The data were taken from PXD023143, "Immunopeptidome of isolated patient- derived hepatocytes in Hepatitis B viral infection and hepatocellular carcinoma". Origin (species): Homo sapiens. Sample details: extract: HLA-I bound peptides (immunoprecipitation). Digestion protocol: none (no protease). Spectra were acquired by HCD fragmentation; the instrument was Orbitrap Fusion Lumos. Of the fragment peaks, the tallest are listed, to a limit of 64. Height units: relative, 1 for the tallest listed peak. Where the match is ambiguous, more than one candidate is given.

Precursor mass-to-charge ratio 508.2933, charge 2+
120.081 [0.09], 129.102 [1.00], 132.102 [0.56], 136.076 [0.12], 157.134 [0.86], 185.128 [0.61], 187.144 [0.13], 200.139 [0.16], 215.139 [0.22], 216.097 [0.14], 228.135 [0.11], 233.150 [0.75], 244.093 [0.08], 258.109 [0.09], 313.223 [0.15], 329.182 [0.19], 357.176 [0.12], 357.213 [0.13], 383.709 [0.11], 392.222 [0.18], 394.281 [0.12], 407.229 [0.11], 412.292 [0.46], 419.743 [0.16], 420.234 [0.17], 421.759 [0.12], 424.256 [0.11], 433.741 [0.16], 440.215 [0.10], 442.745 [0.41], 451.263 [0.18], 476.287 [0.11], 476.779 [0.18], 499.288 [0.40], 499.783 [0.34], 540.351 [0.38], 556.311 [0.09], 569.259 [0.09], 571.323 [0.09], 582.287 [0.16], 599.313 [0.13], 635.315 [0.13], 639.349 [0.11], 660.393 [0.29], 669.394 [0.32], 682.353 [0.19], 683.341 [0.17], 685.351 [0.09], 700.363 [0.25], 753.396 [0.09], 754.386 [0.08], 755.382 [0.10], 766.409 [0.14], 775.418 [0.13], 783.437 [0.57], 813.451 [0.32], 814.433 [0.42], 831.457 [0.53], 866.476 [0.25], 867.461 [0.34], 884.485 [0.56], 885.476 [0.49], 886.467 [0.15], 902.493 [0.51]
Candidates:
* LAKVQENTI	0.99
Mods: none
Chemical formula: C44H78N12O15
Error: +1.1 ppm
Backbone bonds with an ion: 8 of 8
Protein: Glycerophosphocholine phosphodiesterase GPCPD1 (GPCPD1, Q9NPB8)
Residues: 335-343
Protein's organism: Homo sapiens
Observed mass: 1014.572 Da
Order taken from the database: none
Peak labels: 132.102 y1; 157.134 a2; 185.128 b2; 200.139 internal AK; 215.139 y2-H2O; 216.097 internal NT; 228.135 internal VQ; 233.150 y2; 244.093 internal EN; 258.109 internal QE; 313.223 b3; 329.182 y3-H2O; 357.176 internal VQE; 383.709 b7-NH3 2+; 392.222 b7 2+; 394.281 b4-H2O; 407.229 y7-H2O 2+; 412.292 b4; 433.741 b8-H2O 2+; 442.745 b8 2+; 499.288 parent-H2O 2+; 499.783 parent-NH3 2+; 540.351 b5; 669.394 b6; 685.351 y6-H2O; 766.409 b7-NH3; 783.437 b7; 813.451 y7-H2O; 814.433 y7-NH3; 831.457 y7; 866.476 b8-H2O; 867.461 b8-NH3; 884.485 b8; 885.476 y8-NH3; 902.493 y8